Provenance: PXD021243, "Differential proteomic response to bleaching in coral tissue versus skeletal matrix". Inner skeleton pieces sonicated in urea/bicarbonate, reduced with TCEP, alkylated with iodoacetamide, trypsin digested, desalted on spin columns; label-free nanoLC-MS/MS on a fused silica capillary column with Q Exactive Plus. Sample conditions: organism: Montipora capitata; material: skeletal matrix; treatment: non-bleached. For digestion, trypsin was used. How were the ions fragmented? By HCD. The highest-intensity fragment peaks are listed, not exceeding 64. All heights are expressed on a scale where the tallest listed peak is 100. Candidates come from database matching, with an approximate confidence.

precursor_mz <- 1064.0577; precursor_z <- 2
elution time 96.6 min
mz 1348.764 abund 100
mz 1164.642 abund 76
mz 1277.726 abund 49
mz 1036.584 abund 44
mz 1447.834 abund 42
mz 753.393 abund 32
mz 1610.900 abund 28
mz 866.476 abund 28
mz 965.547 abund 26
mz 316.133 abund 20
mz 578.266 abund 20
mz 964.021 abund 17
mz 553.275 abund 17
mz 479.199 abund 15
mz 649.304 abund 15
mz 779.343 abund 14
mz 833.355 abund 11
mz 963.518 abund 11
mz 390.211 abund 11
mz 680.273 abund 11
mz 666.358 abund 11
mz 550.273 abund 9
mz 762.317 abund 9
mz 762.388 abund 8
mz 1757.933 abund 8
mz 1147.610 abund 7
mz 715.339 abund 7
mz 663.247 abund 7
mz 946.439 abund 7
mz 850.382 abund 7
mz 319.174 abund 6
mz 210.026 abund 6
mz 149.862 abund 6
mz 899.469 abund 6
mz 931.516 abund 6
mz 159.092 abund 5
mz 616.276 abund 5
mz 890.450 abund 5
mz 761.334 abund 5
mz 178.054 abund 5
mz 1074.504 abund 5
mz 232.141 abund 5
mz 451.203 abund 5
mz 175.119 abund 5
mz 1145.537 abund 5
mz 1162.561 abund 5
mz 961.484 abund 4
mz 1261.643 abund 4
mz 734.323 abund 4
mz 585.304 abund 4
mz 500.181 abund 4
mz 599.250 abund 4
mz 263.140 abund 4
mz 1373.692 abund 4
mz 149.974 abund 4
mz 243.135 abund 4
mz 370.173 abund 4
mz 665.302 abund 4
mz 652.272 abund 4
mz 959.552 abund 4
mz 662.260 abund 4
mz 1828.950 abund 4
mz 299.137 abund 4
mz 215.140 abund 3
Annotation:
  1348.764 y13+
  1164.642 y11+
  1277.726 y12+
  1036.584 y10+
  1447.834 y14+
  753.393 y7+
  1610.900 y15+
  866.476 y8+
  965.547 y9+
  316.133 internal PAM[Oxidation]
  578.266 internal PAM[Oxidation]YV
  964.021 y18++ M+1
  553.275 y5+
  479.199 internal PAM[Oxidation]Y
  649.304 internal PAM[Oxidation]YVA
  779.343 b7+
  833.355 b8-NH3+
  963.518 y18++
  390.211 y4+
  680.273 b6+
  666.358 y6+
  762.317 b7-NH3+
  1757.933 y16+
  1147.610 y11-NH3+
  715.339 b7-CH4SO+
  663.247 b6-NH3+
  946.439 b9-NH3+
  850.382 b8+
  319.174 y3+
  899.469 b9-CH4SO+
  931.516 y18-CH4SO++
  616.276 b6-CH4SO+
  761.334 b7-H2O+
  1074.504 b10-NH3+
  232.141 y2+
  175.119 y1+
  1145.537 b11-NH3+
  1162.561 b11+
  500.181 b5-NH3+
  263.140 internal YV
  370.173 b4+
  662.260 b6-H2O+
  299.137 b3+
Peptide: NSPAM[Oxidation]YVAIQAVLSLYASGR (99%)
Modifications: oxidation on M5 | Calculated monoisotopic mass: 2126.0830 Da | Precursor mass error: +8.4 ppm | Bond coverage: 18 of 19 | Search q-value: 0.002 | Neutral mass: 2126.101 Da | Specificity: one end was not made by the enzyme